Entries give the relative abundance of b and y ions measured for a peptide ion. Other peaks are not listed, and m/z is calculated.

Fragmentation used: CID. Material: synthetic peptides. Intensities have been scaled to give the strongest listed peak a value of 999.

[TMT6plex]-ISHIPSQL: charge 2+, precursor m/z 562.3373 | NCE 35
260.160:40 <y2>
340.718:20 <b4^2>
343.254:10 <b1>
347.193:20 <y3>
389.245:20 <b5^2>
430.286:20 <b2>
432.761:30 <b6^2>
444.245:629 <y4>
496.790:160 <b7^2>
567.345:150 <b3>
680.429:999 <b4>
864.514:30 <b6>

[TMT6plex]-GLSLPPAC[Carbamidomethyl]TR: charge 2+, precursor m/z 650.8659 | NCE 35
276.167:30 <y2>
287.192:140 <b1>
400.276:180 <b2>
436.197:30 <y3>
487.308:529 <b3>
507.234:10 <y4>
600.392:809 <b4>
604.287:90 <y5>
697.445:60 <b5>
701.340:999 <y6>
814.424:150 <y7>
865.534:120 <b7>
901.456:320 <y8>
1014.540:60 <y9>
1025.565:50 <b8>
1126.613:50 <b9>

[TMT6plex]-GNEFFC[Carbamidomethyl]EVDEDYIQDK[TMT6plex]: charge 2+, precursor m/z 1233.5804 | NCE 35
376.276:360 <y1>
401.235:60 <b2>
491.303:110 <y2>
530.277:240 <b3>
619.361:250 <y3>
677.346:230 <b4>
732.445:160 <y4>
824.414:240 <b5>
895.509:989 <y5>
984.445:200 <b6>
1010.536:230 <y6>
1113.487:450 <b7>
1139.578:769 <y7>
1212.556:230 <b8>
1254.605:250 <y8>
1327.583:999 <b9>
1353.674:240 <y9>
1456.625:160 <b10>
1482.716:110 <y10>
1571.652:839 <b11>
1642.747:170 <y11>
1734.715:100 <b12>
1789.815:130 <y12>
1847.800:150 <b13>
1936.884:100 <y13>
1975.858:60 <b14>

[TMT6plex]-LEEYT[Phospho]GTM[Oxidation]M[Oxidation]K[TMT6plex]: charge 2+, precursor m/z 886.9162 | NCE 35
343.254:40 <b1>
376.276:60 <y1>
472.297:80 <b2>
523.311:30 <y2>
601.339:120 <b3>
670.347:30 <y3>
715.793:30 <y9^2>
764.403:340 <b4>
771.394:20 <y4>
828.416:999 <y5>
945.417:20 <b5>
1009.430:30 <y6>
1103.486:10 <b7>
1172.493:30 <y7>
1250.521:10 <b8>
1397.557:20 <b9>

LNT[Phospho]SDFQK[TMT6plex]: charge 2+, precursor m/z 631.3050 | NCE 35
228.134:100 <b2>
376.276:999 <y1>
383.718:20 <y4^2>
409.148:150 <b3>
427.234:30 <y5^2>
496.180:100 <b4>
504.334:689 <y2>
517.742:120 <y6^2>
574.763:759 <y7^2>
611.207:569 <b5>
651.403:879 <y3>
758.276:70 <b6>
766.430:440 <y4>
853.462:450 <y5>
886.334:150 <b7>
1034.476:90 <y6>